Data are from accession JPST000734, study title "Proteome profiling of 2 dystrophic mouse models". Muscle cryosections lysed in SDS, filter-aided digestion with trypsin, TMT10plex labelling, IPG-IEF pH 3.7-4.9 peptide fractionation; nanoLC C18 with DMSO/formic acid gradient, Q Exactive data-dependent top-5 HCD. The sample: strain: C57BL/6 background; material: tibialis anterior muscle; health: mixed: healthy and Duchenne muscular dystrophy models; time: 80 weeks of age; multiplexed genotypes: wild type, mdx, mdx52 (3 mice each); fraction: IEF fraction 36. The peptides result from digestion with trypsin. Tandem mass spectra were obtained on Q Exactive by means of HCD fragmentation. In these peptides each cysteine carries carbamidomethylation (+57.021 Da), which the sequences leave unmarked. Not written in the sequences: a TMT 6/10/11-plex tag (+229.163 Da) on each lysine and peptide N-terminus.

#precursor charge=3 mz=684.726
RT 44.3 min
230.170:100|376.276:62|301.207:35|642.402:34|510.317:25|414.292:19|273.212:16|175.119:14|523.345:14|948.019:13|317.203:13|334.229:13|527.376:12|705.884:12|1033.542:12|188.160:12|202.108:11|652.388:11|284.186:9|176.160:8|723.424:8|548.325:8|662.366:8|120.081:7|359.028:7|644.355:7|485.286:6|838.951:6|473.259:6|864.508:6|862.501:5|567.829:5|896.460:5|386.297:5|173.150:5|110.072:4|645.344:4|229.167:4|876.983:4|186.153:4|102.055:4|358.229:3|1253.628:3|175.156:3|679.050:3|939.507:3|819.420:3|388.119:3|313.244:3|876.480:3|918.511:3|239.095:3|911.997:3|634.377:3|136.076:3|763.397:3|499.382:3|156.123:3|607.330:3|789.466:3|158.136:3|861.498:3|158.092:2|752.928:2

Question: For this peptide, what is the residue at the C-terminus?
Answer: K, that is, lysine.

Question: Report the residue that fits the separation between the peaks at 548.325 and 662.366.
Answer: The difference is 114.041, which corresponds to asparagine (N), residue mass 114.043.

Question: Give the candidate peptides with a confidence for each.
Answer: {"ALLDFEDKNGDK": "99%"}

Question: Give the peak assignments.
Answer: 230.170 = cleaved tag; 376.276 = y1; 301.207 = b1; 642.402 = b4; 510.317 = y5^2; 414.292 = b2; 273.212 = a1; 527.376 = b3; 705.884 = y8^2; 1033.542 = b7; 548.325 = y3; 662.366 = y4; 120.081 = immonium F; 644.355 = y4-H2O; 838.951 = b11^2; 567.829 = y6^2; 386.297 = a2; 645.344 = y4-NH3; 876.983 = y11^2+i; 102.055 = immonium E; 679.050 = parent-NH3^3; 876.480 = y11^2; 918.511 = b6; 763.397 = y9^2; 499.382 = a3; 789.466 = b5; 752.928 = b9^2

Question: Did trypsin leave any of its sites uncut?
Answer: The number of missed sites is 1: after K8.

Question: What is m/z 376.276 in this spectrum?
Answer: What appears at m/z 376.276 is y1, namely the last residue (K), charge 1+.